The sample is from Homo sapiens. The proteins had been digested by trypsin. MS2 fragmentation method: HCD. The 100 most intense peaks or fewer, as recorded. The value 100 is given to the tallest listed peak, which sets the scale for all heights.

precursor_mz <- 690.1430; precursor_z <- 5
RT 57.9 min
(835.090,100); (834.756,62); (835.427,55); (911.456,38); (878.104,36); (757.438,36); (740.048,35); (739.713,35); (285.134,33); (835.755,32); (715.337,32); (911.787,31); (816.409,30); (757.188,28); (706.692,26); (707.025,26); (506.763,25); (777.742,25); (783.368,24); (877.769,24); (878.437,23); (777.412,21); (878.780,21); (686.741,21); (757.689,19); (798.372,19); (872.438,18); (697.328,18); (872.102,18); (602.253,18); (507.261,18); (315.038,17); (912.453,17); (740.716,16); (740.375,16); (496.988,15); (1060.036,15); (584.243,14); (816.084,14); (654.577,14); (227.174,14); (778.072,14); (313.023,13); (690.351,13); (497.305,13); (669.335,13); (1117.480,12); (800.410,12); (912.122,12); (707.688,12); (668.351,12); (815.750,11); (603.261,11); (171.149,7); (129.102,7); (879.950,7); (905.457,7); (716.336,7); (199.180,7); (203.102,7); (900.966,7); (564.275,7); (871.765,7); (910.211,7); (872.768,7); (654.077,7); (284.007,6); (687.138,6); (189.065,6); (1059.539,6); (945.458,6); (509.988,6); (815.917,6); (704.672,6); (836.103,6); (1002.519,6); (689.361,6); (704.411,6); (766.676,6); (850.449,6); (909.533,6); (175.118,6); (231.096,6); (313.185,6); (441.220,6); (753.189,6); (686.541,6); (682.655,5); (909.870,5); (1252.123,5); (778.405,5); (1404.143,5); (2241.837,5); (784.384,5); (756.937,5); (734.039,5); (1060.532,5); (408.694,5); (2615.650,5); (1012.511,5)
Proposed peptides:
1) FHSETLTEGDLVDLMKKFVEDTKNEVHER: 0.99
Monoisotopic mass: 3445.6824 Da; Intensity explained: 63%; Cleavages seen: 19 of 28
Peak assignments: 835.09 y21 3+ isotope, 834.76 y21 3+, 835.43 y21 3+ 2nd isotope, 911.46 y7, 878.10 y22 3+ isotope, 740.05 y18 3+ isotope, 739.71 y18 3+, 285.13 b2, 835.76 y21 3+ 3rd isotope, 715.34 b6, 706.69 y17 3+, 707.03 y17 3+ isotope, 506.76 y8 2+, 777.74 y19 3+ isotope, 783.37 y6, 877.77 y22 3+, 878.44 y22 3+ 2nd isotope, 777.41 y19 3+, 686.74 p-NH3 5+, 798.37 b7-H2O, 697.33 b6-H2O, 602.25 b5, 507.26 y8 2+ isotope, 912.45 y7 isotope, 1060.04 y17 2+ isotope, 584.24 b5-H2O, 816.08 y20 3+ isotope, 778.07 y19 3+ 2nd isotope, 669.34 y5, 1117.48 b10, 668.35 y16 3+, 815.75 y20 3+, 603.26 b5 isotope, 879.95 y14 2+, 716.34 b6 isotope, 203.10 ET-CO internal, 564.28 y9 2+, 1059.54 y17 2+, 815.92 y13 2+, 175.12 y1, 231.10 ET internal, 441.22 y3, 686.54 p-H2O 5+, 778.41 y19 3+ 3rd isotope, 1060.53 y17 2+ 2nd isotope, 408.69 b7 2+, 1012.51 y8